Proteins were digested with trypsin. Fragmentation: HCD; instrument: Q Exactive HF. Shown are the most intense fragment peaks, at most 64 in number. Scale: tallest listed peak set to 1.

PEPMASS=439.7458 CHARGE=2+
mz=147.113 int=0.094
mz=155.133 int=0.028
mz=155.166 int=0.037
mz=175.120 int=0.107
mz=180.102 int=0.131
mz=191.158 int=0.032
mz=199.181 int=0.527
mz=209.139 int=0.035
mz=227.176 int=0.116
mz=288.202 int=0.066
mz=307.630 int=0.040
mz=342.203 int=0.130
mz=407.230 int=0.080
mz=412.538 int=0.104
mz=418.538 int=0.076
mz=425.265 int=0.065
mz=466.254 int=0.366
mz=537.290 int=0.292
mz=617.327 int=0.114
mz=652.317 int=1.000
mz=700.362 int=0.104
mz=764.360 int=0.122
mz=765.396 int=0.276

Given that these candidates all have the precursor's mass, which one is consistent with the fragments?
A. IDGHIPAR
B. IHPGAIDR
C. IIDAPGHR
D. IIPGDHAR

Option C: IIDAPGHR.

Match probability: 99%
Ion assignments: [(175.120, "y1"), (466.254, "y4"), (537.290, "y5"), (652.317, "y6"), (765.396, "y7"), (227.176, "b2"), (342.203, "b3"), (199.181, "a2")]